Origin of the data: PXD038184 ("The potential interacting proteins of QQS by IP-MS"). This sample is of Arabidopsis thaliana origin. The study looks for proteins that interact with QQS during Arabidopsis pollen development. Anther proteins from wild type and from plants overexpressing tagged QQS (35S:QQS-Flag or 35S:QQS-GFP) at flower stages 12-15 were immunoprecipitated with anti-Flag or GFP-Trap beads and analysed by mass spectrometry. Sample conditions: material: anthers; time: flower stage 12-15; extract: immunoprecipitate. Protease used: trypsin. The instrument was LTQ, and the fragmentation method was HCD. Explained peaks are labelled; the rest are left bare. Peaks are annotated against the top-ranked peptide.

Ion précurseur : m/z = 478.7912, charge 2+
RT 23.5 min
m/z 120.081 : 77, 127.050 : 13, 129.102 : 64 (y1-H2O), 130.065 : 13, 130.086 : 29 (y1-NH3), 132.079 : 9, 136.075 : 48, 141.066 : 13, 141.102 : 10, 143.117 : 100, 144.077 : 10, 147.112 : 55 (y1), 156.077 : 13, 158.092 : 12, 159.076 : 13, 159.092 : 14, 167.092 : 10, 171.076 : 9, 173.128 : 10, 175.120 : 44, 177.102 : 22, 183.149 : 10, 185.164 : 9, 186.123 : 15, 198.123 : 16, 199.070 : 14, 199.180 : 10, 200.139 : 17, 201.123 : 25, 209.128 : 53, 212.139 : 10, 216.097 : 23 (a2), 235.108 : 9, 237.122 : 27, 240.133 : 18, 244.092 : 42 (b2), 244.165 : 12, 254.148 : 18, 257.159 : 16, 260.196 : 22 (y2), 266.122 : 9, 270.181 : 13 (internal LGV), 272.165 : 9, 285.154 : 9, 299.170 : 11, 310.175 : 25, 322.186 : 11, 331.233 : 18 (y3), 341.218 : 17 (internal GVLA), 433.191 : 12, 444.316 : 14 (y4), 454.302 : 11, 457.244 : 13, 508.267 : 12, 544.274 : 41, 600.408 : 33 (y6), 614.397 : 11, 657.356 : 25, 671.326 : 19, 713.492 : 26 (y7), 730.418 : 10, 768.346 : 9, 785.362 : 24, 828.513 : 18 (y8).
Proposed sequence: [Carbamidomethyl]-ADLGVLALK
Estimated confidence: 75%
Could also be: AD[Carbamidomethyl]LGVLALK (10%)